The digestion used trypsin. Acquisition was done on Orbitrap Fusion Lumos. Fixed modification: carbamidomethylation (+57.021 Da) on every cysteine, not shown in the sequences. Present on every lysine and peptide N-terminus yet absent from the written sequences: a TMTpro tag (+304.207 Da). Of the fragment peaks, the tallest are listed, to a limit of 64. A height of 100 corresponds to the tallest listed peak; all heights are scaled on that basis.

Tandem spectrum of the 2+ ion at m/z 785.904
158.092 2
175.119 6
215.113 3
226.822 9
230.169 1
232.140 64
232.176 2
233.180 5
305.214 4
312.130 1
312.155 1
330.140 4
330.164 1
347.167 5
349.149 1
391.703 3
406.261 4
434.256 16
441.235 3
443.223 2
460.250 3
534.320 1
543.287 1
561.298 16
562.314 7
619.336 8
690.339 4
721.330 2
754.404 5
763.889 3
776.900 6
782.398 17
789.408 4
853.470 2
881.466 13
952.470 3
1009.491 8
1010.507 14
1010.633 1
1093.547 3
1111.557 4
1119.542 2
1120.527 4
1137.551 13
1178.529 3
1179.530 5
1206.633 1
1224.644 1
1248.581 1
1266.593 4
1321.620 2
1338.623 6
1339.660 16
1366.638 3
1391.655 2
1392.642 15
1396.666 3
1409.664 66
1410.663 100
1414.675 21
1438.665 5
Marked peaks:
175.119,y1 +R
232.140,y2 +G
347.167,y3 +D
460.250,y4 +L
561.298,y5 +T
690.339,y6 +E
789.408,y7 +V
952.470,y8 +Y
1009.491,y9 +G
1137.551,y10 +Q
434.256,b1 +E
562.314,b2 +Q
619.336,b3 +G
782.398,b4 +Y
881.466,b5 +V
1010.507,b6 +E
1111.557,b7 +T
1224.644,b8 +L
1339.660,b9 +D
158.092,y1-NH3
215.113,y2-NH3
330.140,y3-NH3
443.223,y4-NH3
543.287,y5-H2O
1119.542,y10-H2O
1120.527,y10-NH3
1093.547,b7-H2O
1206.633,b8-H2O
406.261,a1
534.320,a2
754.404,a4
853.470,a5
776.900,p-H2O^2
312.155,internal VET-H2O
330.164,internal VET
349.149,internal QGY
305.214,cleaved tag
Suggested sequence: EQGYVETLDGR
Confidence: 99%
Runners-up: none close
Modifications: only the fixed ones; Elemental formula: C61[13C]7H108N16[15N]2O24; Calculated mass: 1569.7959 Da; Explained intensity: 50%; Bond coverage: 10 of 10; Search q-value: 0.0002; Precursor neutral mass: 1569.793 Da; Stretches of unproven order: none